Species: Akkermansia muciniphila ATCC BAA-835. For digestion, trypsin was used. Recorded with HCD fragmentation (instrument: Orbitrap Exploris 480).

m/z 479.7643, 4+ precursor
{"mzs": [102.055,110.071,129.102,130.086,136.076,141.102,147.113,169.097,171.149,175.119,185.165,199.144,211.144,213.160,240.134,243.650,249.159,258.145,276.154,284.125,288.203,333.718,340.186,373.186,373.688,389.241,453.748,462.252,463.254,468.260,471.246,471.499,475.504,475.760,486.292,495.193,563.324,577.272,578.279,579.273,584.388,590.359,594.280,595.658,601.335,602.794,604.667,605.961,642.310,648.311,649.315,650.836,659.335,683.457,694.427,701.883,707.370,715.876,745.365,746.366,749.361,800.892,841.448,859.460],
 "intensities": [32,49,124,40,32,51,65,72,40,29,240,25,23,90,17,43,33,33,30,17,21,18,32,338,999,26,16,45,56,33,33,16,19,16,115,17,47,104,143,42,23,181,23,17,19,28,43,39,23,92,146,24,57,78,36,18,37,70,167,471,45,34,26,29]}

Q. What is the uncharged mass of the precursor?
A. Multiplying (m/z − 1.00728) by 4 gives a neutral mass of 1915.028 Da.

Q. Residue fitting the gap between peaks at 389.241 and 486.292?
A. The two peaks differ by 97.051; this matches proline (P), residue mass 97.053.

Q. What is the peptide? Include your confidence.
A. NNHENKPVRDLLPLEK [99%]

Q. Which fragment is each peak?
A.
m/z 147.11: y1
m/z 276.15: y2
m/z 389.24: y3
m/z 486.29: y4
m/z 243.65: y4++
m/z 590.36: y10++
m/z 563.32: y14+++
m/z 601.34: y15+++
m/z 495.19: b4
m/z 602.79: b10++
m/z 659.34: b11++
m/z 715.88: b12++
m/z 129.10: y1-H2O
m/z 130.09: y1-NH3
m/z 258.15: y2-H2O
m/z 594.28: b10-NH3++
m/z 707.37: b12-NH3++
m/z 475.50: p-NH3++++
m/z 102.06: Imm-E
m/z 110.07: Imm-H
Probable co-eluting peptide: LVPADGMVR [z=2] - y1 175.12, b2 213.16, y4 462.25, y5 577.27, y6 648.31, y7 745.37